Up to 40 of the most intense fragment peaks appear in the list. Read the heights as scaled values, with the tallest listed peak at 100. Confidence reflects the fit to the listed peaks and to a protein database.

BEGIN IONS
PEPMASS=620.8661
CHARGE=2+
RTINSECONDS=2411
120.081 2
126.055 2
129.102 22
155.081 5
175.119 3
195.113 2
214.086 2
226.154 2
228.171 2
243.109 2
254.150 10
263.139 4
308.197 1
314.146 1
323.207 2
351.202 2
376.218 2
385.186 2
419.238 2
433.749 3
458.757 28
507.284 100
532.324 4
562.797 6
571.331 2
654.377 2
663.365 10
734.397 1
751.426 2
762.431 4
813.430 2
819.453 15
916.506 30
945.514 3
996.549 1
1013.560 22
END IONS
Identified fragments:
- y2, 263.139
- y3, 419.238
- y4, 532.324
- y5, 663.365
- y6, 762.431
- y7, 819.453
- y8, 916.506
- y8^2, 458.757
- y9, 1013.560
- y9^2, 507.284
- y10^2, 571.331
- b2, 228.171
- b3-NH3, 308.197
- int. PG, 155.081
- int. PP, 195.113
- int. KP, 226.154
- int. PGV, 254.150
- int. KPP, 323.207
- int. PPGV, 351.202
- int. PGVMIR, 654.377
- imm. F, 120.081
Matches:
1) VKPPGVMIRPF: 99%
PTMs: none
Explained intensity: 83%
Bonds covered: 9 of 10
Neutral mass: 1239.718 Da

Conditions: This sample is of Homo sapiens origin. Fragmented by HCD.